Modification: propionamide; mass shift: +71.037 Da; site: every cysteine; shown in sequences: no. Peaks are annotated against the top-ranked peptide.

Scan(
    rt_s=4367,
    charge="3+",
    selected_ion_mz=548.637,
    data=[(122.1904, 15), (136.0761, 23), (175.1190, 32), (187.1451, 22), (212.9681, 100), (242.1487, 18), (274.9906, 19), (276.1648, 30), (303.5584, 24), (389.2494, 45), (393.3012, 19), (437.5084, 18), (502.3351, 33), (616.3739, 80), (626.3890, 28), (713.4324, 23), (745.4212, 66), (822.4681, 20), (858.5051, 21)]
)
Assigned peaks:
175.1190 y1 +R
276.1648 y2 +T
389.2494 y3 +L
502.3351 y4 +L
616.3739 y5 +N
745.4212 y6 +E
858.5051 y7 +L
242.1487 b2 +IQ
Peptide candidates:
1. IQTLESNLENLLTR (secure, 99%)
Mods: none
Calculated monoisotopic mass: 1642.8890 Da
Bonds covered: 8 of 13
Neutral mass: 1642.889 Da

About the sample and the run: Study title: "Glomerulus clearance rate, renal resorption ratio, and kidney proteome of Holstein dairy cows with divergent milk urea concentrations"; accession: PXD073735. This one is from Bos taurus. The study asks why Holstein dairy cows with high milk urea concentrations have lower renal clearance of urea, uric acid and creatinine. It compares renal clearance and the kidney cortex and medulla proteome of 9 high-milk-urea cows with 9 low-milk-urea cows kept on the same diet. Experimental condition: strain: German Holstein; material: kidney cortex and medulla; medium: total mixed ration, 15% crude protein. Proteins were proteolysed with trypsin. Acquired on Q Exactive HF.